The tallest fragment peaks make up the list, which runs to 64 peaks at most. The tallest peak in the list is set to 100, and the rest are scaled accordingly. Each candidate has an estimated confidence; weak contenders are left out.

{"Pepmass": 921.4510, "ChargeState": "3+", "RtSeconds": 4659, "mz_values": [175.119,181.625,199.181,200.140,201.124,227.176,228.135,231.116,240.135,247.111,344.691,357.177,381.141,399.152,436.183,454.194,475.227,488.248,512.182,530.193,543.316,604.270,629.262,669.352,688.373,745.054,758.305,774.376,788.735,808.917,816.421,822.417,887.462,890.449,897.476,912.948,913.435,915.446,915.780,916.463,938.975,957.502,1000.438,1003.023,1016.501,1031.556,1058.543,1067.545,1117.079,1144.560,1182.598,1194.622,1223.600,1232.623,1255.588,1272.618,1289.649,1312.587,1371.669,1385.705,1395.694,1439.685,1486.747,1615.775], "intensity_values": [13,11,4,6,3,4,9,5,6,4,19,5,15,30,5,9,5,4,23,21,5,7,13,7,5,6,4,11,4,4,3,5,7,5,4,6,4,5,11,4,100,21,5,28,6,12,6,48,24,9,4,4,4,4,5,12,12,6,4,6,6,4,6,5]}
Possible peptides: {"(pyro)-QGETMVEKPYSEATAQLIDEEVRR": "high, 90%"}
PTMs: cyclisation to pyroglutamate on the N-terminus
Explained intensity: 60%
Bond coverage: 10 of 23
Order not shown by the fragments: Q1-E3, S11-D19, E20-R23
Ion assignments:
175.119	y1
199.181	int. LI-CO
227.176	int. LI
231.116	int. MV
344.691	y5(2+)
381.141	b4-H2O
399.152	b4
512.182	b5-H2O
530.193	b5
629.262	b6
688.373	y5
758.305	b7
808.917	y14(2+)
822.417	y21(3+)
890.449	y15(2+)
915.446	p-H2O(3+)
915.780	p-NH3(3+)
938.975	y16(2+)
1003.023	y17(2+)
1058.543	y18-H2O(2+)
1067.545	y18(2+)
1117.079	y19(2+)
1182.598	y20(2+)

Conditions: The analysed material came from Cricetulus griseus. The protease used was trypsin. Measured on Orbitrap Eclipse (HCD).